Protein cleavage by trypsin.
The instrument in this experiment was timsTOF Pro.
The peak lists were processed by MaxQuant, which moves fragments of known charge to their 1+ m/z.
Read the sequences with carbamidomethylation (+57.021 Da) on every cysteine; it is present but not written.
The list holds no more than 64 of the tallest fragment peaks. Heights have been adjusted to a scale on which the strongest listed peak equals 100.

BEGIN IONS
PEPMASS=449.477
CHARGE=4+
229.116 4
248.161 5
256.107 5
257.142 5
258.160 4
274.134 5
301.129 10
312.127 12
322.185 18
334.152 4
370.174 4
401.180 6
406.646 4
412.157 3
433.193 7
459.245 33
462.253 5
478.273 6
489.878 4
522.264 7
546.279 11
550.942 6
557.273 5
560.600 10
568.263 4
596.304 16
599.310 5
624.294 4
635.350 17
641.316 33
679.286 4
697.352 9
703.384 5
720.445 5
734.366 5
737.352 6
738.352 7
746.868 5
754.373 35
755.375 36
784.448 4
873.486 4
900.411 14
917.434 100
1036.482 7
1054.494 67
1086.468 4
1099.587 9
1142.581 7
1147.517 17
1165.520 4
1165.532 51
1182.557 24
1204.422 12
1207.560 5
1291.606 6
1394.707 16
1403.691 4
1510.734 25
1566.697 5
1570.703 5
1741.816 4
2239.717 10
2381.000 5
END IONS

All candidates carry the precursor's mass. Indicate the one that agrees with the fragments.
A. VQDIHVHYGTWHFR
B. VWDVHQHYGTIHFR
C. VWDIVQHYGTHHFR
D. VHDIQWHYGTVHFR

C

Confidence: very high
Marked peaks: y7+ = 917.43, y8+ = 1054.49, y9-NH3+ = 1165.53, y12++ = 755.38, y6+ = 754.37, y3+ = 459.25, y10++ = 641.32, y9+ = 1182.56, y2+ = 322.19, y11+ = 1394.71, y4+ = 596.30, y7-NH3+ = 900.41, int(HY) = 301.13, y5+ = 697.35, y8-H2O+ = 1036.48, int(GTHH) = 433.19, int(IVQH) = 478.27, b3+ = 401.18, b12++ = 737.35, a2+ = 258.16, int(DI) = 229.12